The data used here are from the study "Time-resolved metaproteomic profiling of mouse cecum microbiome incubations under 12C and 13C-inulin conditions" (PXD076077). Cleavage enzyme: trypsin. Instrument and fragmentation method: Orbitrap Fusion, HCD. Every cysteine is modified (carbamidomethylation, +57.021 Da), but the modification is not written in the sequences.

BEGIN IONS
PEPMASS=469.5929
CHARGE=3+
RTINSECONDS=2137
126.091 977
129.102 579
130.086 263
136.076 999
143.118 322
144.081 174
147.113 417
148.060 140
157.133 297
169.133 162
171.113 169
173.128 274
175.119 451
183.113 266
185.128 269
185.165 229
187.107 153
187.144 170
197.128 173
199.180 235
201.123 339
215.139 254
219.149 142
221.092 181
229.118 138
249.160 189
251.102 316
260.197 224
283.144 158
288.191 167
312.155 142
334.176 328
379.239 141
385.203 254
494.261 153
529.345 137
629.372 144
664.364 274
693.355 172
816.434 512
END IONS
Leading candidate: QAGLLDTELYKR
Assignment confidence: 0.60
Other possibilities: none of these [0.40]
Measured neutral mass: 1405.757 Da
Peak labels:
y1 +R: 175.119
Imm-Y: 136.076